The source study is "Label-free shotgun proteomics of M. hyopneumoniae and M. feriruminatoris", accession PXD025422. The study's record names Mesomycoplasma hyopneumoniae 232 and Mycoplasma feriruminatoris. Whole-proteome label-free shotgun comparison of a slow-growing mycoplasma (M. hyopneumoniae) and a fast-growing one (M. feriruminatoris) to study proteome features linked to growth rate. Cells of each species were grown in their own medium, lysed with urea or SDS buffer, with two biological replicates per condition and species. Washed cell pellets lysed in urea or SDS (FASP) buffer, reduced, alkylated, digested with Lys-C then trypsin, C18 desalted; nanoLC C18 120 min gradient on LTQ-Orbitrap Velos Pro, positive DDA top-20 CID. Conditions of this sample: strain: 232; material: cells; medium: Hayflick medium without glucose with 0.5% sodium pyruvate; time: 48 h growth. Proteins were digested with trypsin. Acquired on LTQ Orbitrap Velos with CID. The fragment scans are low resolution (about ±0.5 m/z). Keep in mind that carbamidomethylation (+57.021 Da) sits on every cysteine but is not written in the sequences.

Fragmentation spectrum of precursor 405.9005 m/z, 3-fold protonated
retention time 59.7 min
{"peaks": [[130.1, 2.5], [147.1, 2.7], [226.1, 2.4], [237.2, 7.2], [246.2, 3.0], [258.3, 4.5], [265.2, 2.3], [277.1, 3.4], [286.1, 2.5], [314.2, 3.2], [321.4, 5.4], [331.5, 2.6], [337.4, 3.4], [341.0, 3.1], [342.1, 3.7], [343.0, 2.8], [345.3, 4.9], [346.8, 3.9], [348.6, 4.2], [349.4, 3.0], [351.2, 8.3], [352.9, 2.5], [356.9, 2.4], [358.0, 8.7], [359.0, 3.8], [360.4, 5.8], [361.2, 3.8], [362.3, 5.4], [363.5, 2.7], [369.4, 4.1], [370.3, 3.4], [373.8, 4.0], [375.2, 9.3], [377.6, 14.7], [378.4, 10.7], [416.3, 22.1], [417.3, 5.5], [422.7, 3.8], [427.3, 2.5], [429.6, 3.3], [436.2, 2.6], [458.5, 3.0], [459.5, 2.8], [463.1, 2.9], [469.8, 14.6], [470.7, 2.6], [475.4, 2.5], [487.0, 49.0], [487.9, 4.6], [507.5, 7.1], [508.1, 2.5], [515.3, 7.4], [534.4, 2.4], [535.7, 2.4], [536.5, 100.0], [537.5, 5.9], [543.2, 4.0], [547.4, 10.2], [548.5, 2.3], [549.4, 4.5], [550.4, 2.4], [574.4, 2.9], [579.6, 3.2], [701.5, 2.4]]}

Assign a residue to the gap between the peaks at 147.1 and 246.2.
The distance between the peaks is 99.1, which fits the residue mass of valine (V), 99.1.

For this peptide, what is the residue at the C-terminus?
Lysine, symbol K.

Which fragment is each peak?
147.1 = y1; 246.2 = y2; 345.3 = y3; 351.2 = b6++ or y6++; 358.0 = y9+++; 416.3 = y4; 417.3 = y4 13C; 487.0 = y8++; 536.5 = y9++

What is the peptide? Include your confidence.
GSVDRWVAVVK
Match confidence: high, 99%
Competing matches: nothing close